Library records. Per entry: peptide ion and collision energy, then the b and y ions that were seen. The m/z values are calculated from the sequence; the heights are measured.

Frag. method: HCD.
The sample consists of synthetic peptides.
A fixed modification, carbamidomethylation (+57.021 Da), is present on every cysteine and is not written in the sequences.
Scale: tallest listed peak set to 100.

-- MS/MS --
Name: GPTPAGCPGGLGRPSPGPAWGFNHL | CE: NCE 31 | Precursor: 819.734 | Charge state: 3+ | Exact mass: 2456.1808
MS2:
1. 132.102 / 1 "y1"
2. 155.081 / 54 "b2"
3. 256.129 / 35 "b3"
4. 269.161 / 46 "y2"
5. 383.204 / 16 "y3"
6. 424.219 / 5 "b5"
7. 471.235 / 2 "y8^2"
8. 481.241 / 3 "b6"
9. 530.272 / 5 "y4"
10. 548.272 / 2 "y10^2"
11. 587.294 / 16 "y5"
12. 641.271 / 6 "b7"
13. 718.365 / 3 "y13^2"
14. 746.876 / 5 "y14^2"
15. 773.373 / 11 "y6"
16. 803.418 / 2 "y15^2"
17. 831.929 / 5 "y16^2"
18. 844.410 / 10 "y7"
19. 860.439 / 9 "y17^2"
20. 908.966 / 100 "y18^2"
21. 941.463 / 6 "y8"
22. 964.465 / 2 "b21^2"
23. 965.451 / 4 "b11"
24. 988.981 / 13 "y19^2"
25. 998.484 / 2 "y9"
26. 1017.492 / 41 "y20^2"
27. 1022.472 / 4 "b12"
28. 1053.010 / 21 "y21^2"
29. 1095.537 / 12 "y10"
30. 1101.537 / 53 "y22^2"
31. 1152.061 / 9 "y23^2"
32. 1279.622 / 10 "y12"
33. 1435.723 / 3 "y13"
34. 1492.744 / 4 "y14"
35. 1816.924 / 5 "y18"

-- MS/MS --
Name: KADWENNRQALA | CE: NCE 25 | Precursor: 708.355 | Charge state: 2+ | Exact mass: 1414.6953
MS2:
1. 200.139 / 5 "b2"
2. 203.139 / 3 "y2"
3. 315.166 / 22 "b3"
4. 501.246 / 4 "b4"
5. 558.336 / 3 "y5"
6. 571.771 / 8 "b9^2"
7. 607.289 / 41 "b10^2"
8. 630.288 / 7 "b5"
9. 663.831 / 100 "b11^2"
10. 672.379 / 4 "y6"
11. 786.422 / 18 "y7"
12. 858.374 / 2 "b7"
13. 915.464 / 13 "y8"
14. 1014.475 / 4 "b8"
15. 1101.544 / 28 "y9"
16. 1216.571 / 20 "y10"
17. 1287.608 / 19 "y11"

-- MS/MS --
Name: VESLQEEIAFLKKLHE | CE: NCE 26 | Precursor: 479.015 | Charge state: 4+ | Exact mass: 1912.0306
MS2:
1. 148.060 / 4 "y1"
2. 229.118 / 26 "b2"
3. 285.119 / 8 "y2"
4. 316.150 / 32 "b3"
5. 327.700 / 1 "y5^2"
6. 366.894 / 7 "y9^3"
7. 384.242 / 6 "y6^2"
8. 398.203 / 3 "y3"
9. 409.908 / 1 "y10^3"
10. 429.234 / 24 "b4"
11. 452.922 / 1 "y11^3"
12. 457.777 / 18 "y7^2"
13. 493.295 / 74 "y8^2"
14. 495.608 / 4 "y12^3"
15. 526.298 / 5 "y4"
16. 533.303 / 2 "y13^3"
17. 549.837 / 95 "y9^2"
18. 557.293 / 14 "b5"
19. 562.314 / 3 "y14^3"
20. 614.358 / 83 "y10^2"
21. 654.393 / 6 "y5"
22. 678.880 / 100 "y11^2"
23. 686.336 / 8 "b6"
24. 742.909 / 8 "y12^2"
25. 767.477 / 5 "y6"
26. 799.451 / 1 "y13^2"
27. 815.378 / 3 "b7"
28. 914.546 / 3 "y7"
29. 985.583 / 3 "y8"

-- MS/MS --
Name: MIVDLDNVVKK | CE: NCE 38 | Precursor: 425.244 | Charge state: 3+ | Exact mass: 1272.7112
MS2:
1. 147.113 / 37 "y1"
2. 245.132 / 55 "b2"
3. 275.208 / 100 "y2"
4. 344.200 / 4 "b3"
5. 351.711 / 2 "y6^2"
6. 374.276 / 66 "y3"
7. 408.253 / 7 "y7^2"
8. 459.227 / 11 "b4"
9. 465.766 / 10 "y8^2"
10. 473.345 / 21 "y4"
11. 515.301 / 3 "y9^2"
12. 587.388 / 46 "y5"
13. 702.414 / 59 "y6"
14. 815.499 / 28 "y7"
15. 930.525 / 56 "y8"
16. 1029.594 / 9 "y9"

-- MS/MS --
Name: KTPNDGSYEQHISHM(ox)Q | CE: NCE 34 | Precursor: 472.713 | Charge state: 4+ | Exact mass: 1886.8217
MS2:
1. 147.076 / 100 "y1"
2. 221.126 / 18 "b4^2"
3. 230.150 / 47 "b2"
4. 278.640 / 34 "b5^2"
5. 294.112 / 67 "y2"
6. 307.151 / 6 "b6^2"
7. 327.203 / 20 "b3"
8. 384.677 / 31 "y6^2"
9. 396.842 / 8 "y9^3"
10. 431.171 / 30 "y3"
11. 441.246 / 47 "b4"
12. 448.706 / 18 "y7^2"
13. 513.227 / 52 "y8^2"
14. 518.203 / 65 "y4"
15. 556.273 / 26 "b5"
16. 594.759 / 75 "y9^2"
17. 613.294 / 24 "b6"
18. 629.278 / 10 "b11^2"
19. 631.287 / 47 "y5"
20. 638.275 / 30 "y10^2"
21. 666.786 / 17 "y11^2"
22. 700.326 / 10 "b7"
23. 724.299 / 7 "y12^2"
24. 768.346 / 30 "y6"
25. 880.371 / 6 "y15^2"
26. 896.404 / 9 "y7"

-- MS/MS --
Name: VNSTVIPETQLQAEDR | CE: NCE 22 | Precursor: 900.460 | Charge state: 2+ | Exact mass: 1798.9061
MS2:
1. 214.119 / 1 "b2"
2. 290.146 / 1 "y2"
3. 301.151 / 1 "b3"
4. 402.198 / 5 "b4"
5. 419.188 / 1 "y3"
6. 490.226 / 2 "y4"
7. 501.267 / 13 "b5"
8. 593.789 / 4 "y10^2"
9. 614.351 / 15 "b6"
10. 618.284 / 1 "y5"
11. 650.331 / 4 "y11^2"
12. 731.368 / 1 "y6"
13. 750.389 / 1 "y13^2"
14. 793.905 / 1 "y14^2"
15. 859.427 / 2 "y7"
16. 941.494 / 1 "b9"
17. 960.474 / 2 "y8"
18. 1089.517 / 1 "y9"
19. 1186.570 / 100 "y10"
20. 1299.654 / 27 "y11"
21. 1310.695 / 1 "b12"
22. 1381.732 / 1 "b13"
23. 1398.722 / 4 "y12"
24. 1499.770 / 1 "y13"
25. 1586.802 / 1 "y14"

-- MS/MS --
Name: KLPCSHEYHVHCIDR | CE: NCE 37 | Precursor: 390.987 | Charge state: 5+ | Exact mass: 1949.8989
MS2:
1. 175.119 / 100 "y1"
2. 242.186 / 3 "b2"
3. 290.146 / 65 "y2"
4. 339.239 / 2 "b3"
5. 350.663 / 35 "y5^2"
6. 400.198 / 10 "y6^2"
7. 403.230 / 34 "y3"
8. 455.875 / 3 "y10^3"
9. 468.727 / 9 "y7^2"
10. 550.259 / 3 "y8^2"
11. 563.261 / 76 "y4"
12. 614.780 / 2 "y9^2"
13. 683.309 / 9 "y10^2"
14. 700.320 / 59 "y5"
15. 799.388 / 24 "y6"
16. 936.447 / 7 "y7"
17. 1099.510 / 6 "y8"